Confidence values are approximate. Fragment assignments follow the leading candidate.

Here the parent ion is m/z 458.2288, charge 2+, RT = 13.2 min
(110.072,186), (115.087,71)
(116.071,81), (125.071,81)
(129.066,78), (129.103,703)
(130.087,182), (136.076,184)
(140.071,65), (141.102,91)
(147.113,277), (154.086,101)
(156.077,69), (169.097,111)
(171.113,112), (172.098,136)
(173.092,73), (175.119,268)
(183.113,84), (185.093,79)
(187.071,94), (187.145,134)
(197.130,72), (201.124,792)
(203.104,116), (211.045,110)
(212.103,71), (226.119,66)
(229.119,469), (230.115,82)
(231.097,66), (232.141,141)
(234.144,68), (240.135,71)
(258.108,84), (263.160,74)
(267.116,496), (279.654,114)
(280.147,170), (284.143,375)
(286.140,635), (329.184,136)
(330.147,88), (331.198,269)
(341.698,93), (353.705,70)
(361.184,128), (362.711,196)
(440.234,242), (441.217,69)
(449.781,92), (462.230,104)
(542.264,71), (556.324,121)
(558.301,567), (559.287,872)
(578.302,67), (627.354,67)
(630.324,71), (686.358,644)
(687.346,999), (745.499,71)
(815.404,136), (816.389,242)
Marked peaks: 175.119 (y1), 232.141 (y2), 361.184 (y3), 462.230 (y4), 559.287 (y5), 280.147 (y5^2+), 630.324 (y6), 687.346 (y7), 816.389 (y8), 229.119 (b2), 286.140 (b3), 542.264 (y5-NH3), 201.124 (a2), 226.119 (int(GAP)), 258.108 (int(EGA))
Peptide: VEGAPTQ[Deamidated]GR, 99%
Modified residues: deamidation on Q7 | Molecular formula: C37H62N12O15 | Explained intensity: 40% | From protein: Ribosome-binding protein 1 (RRBP1, Q9P2E9) | Position in protein: 282-290 | Species: Homo sapiens | Neutral mass: 914.443 Da | Residues whose order the peaks leave open: none

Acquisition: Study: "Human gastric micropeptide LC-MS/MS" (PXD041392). Species of origin: Homo sapiens. Sample details: extract: 3-10 kDa ultrafiltration fraction. The digestion used trypsin. Instrument for these spectra: Orbitrap Fusion Lumos.